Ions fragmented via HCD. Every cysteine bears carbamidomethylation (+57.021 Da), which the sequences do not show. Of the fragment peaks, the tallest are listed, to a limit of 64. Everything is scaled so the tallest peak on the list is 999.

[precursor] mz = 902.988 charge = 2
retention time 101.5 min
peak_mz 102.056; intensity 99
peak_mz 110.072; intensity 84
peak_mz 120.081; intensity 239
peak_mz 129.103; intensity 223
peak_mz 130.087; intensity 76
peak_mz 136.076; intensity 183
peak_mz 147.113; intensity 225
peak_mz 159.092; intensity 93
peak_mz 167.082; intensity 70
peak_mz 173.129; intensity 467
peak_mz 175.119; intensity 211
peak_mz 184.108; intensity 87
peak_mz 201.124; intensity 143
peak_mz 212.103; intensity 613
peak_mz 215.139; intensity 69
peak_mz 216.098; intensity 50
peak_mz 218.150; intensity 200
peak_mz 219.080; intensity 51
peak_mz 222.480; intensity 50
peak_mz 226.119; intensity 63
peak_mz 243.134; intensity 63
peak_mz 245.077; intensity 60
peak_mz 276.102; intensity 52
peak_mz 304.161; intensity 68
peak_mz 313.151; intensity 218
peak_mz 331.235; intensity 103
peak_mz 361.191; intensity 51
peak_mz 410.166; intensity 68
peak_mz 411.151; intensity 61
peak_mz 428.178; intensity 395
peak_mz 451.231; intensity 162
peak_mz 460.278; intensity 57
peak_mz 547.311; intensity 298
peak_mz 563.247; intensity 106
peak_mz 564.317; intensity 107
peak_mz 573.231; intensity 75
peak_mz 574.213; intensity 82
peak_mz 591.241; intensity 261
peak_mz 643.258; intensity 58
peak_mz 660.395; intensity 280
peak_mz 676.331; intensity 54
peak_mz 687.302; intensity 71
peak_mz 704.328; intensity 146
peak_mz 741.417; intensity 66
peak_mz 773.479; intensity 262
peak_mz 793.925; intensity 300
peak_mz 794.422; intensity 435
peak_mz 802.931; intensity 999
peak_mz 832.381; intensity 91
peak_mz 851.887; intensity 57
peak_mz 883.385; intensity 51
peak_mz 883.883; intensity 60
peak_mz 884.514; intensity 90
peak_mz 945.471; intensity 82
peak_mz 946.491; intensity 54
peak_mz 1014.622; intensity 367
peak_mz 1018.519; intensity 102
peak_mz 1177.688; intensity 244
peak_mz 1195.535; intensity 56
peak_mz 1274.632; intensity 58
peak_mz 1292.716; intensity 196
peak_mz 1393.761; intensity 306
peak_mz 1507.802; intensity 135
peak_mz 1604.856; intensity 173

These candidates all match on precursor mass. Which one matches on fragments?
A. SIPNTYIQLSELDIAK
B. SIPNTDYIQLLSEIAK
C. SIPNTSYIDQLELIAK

The answer is SIPNTDYIQLLSEIAK, option B. Matched b and y ions stand at 10 for A, 15 for B and 9 for C.

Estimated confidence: almost certain, 99%
Peaks accounted for: y1 at 147.113, y2 at 218.150, y3 at 331.235, y4 at 460.278, y5 at 547.311, y6 at 660.395, y7 at 773.479, y9 at 1014.622, y10 at 1177.688, y11 at 1292.716, y12 at 1393.761, y13 at 1507.802, y14 at 1604.856, y14^2+ at 802.931, b2 at 201.124, y1-H2O at 129.103, y1-NH3 at 130.087, y8-NH3 at 884.514, y14-H2O^2+ at 793.925, y14-NH3^2+ at 794.422, a2 at 173.129, int. PN-CO at 184.108, int. PN at 212.103, int. EI-CO at 215.139, int. NT at 216.098, int. EI at 243.134, int. PNT at 313.151, int. PNTD at 428.178, int. PNTDY at 591.241, int. PNTDYI at 704.328, imm(E) at 102.056, imm(Y) at 136.076